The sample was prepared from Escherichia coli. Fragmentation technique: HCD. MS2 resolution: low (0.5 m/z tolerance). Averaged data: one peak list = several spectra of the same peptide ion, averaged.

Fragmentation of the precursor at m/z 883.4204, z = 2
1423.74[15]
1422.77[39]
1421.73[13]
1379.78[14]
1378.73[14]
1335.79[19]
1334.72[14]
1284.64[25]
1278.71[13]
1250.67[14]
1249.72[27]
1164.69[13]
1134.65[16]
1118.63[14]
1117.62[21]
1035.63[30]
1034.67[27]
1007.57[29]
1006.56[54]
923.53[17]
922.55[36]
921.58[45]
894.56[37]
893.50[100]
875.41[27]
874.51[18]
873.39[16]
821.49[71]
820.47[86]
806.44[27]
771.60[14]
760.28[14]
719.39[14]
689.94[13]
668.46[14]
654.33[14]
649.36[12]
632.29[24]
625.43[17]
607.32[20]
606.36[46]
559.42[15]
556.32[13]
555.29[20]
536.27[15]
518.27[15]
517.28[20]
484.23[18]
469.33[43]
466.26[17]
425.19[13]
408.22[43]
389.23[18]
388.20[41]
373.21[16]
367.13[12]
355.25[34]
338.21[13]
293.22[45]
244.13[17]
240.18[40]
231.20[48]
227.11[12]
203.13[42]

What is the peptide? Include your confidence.
Q[Gln->pyro-Glu]IYEDQLSSL[Label:13C(6)]HNDSK - very strong

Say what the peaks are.
| m/z | ion |
|---|---|
| 719.39 | y6 |
| 806.44 | y7 |
| 893.50 | y8 |
| 1006.56 | y9 |
| 1134.65 | y10 |
| 1249.72 | y11 |
| 625.43 | y11^2 |
| 1378.73 | y12 |
| 689.94 | y12^2 |
| 771.60 | y13^2 |
| 388.20 | b3 |
| 517.28 | b4 |
| 632.29 | b5 |
| 760.28 | b6 |
| 873.39 | b7 |
| 1117.62 | y10-NH3 |
| 874.51 | precursor-H2O^2 |
| 894.56 | y8 13C |
| 1007.57 | y9 13C |
| 1118.63 | y10-NH3 13C |
| 1250.67 | y11 13C |
| 1379.78 | y12 13C |

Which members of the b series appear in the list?
b3, b4, b5, b6 and b7.

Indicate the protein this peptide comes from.
Sulfate adenylyltransferase subunit 1 (cysN, P23845), residues 53 to 67.

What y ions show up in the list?
y6, y7, y8, y9, y10, y11, y12 and y13.